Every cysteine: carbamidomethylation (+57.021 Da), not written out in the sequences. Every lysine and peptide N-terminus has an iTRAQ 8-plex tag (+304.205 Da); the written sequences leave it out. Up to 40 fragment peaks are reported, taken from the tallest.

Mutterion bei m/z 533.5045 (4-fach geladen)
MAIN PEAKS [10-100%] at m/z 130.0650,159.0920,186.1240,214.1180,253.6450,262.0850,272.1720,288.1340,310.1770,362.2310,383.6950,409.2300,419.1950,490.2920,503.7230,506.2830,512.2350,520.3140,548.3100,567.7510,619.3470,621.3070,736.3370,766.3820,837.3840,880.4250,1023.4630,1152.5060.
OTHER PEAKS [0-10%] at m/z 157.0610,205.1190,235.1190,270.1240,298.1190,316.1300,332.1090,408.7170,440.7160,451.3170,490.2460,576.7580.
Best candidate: GWAM[Oxidation]NVEWTDDPHPR (very strong)
Monoisotopic mass: 2129.9896 Da
Mass error: -0.3 ppm
Share of listed intensity explained: 87%
Backbone bonds with an ion: 13 of 14
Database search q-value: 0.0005
Species: Phaeodactylum tricornutum
Peak labels:
- 159.0920: imm W
- 186.1240: int NV-CO
- 205.1190: y3^2
- 214.1180: int NV
- 235.1190: int PH
- 253.6450: y4^2
- 262.0850: int M[Oxidation]N
- 270.1240: int WT-H2O
- 272.1720: y2
- 288.1340: int WT
- 298.1190: int EW-H2O
- 316.1300: int EW
- 332.1090: int TDD
- 362.2310: b1
- 409.2300: y3
- 419.1950: y7^2
- 503.7230: y8-NH3^2
- 506.2830: y4
- 512.2350: y8^2
- 520.3140: a2
- 548.3100: b2
- 567.7510: y9-H2O^2
- 576.7580: y9^2
- 619.3470: b3
- 621.3070: y5
- 736.3370: y6
- 766.3820: b4
- 837.3840: y7
- 880.4250: b5
- 1023.4630: y8
- 1152.5060: y9

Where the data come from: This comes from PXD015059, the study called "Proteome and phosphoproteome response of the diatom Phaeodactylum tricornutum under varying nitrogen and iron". The sample analysed here came from Phaeodactylum tricornutum. Experimental condition: material: cells. Proteolytic enzyme: trypsin. The mass spectrometer used for acquisition was LTQ Orbitrap Velos.